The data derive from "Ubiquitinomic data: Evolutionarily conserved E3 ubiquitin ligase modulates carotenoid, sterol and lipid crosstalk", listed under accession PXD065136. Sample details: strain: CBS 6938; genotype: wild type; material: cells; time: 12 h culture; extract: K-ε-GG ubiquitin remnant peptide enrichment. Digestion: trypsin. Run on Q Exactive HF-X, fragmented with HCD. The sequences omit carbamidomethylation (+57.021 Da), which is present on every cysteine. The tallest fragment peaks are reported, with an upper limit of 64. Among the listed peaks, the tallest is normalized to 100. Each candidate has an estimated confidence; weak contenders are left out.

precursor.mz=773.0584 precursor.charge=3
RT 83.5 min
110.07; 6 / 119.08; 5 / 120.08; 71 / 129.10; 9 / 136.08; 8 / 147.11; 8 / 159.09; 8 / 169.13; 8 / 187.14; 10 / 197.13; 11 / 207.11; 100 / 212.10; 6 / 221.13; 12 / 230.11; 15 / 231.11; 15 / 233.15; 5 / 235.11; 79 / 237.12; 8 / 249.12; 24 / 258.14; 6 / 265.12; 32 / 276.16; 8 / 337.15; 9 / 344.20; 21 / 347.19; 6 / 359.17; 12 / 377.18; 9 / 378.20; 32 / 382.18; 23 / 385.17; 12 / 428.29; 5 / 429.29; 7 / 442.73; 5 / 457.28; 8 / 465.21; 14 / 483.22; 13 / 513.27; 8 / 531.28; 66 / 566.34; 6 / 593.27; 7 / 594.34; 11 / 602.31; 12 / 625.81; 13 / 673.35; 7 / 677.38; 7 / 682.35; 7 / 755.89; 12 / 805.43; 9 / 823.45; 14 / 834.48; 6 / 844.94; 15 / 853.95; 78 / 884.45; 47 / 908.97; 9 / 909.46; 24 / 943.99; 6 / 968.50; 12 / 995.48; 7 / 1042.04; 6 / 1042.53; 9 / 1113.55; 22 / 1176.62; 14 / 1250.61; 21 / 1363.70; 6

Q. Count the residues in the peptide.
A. It contains 21 residues.

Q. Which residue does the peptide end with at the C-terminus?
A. It is lysine (K).

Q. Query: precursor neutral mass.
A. By the relation M = (m/z − 1.00728) × 3, M is 2316.153 Da.

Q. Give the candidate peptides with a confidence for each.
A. SFFTQPVFLHTQPNAAPSAEK
Conf.: 0.99
Other contenders: nothing close

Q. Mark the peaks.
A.
207.11	a2
235.11	b2
853.95	y16(2+)
120.08	imm(F)
531.28	y5
884.45	y9
909.46	y17-NH3(2+)
249.12	internal-FT
382.18	b3
1113.55	y11
1250.61	y12
344.20	internal-PVF
844.94	y16-H2O(2+)
230.11	internal-TQ
231.11	internal-FT-H2O
465.21	b4-H2O
625.81	y12(2+)
483.22	b4
221.13	internal-FT-CO
755.89	y14(2+)
602.31	y6
385.17	internal-PSAE
359.17	internal-FTQ-H2O
968.50	y18(2+)
594.34	internal-PVFLH
197.13	internal-PV
377.18	internal-FTQ
1042.53	y19(2+) iso1
908.97	y17-H2O(2+)
129.10	y1-H2O
147.11	y1
457.28	internal-PVFL
513.27	y5-H2O
169.13	internal-PV-CO
276.16	y2
593.27	b5-H2O
673.35	y7
682.35	y13(2+)
995.48	y10-NH3
1042.04	y19(2+)
212.10	internal-PN
347.19	y3
258.14	y2-H2O
110.07	imm(H)
1363.70	y13
442.73	y9(2+)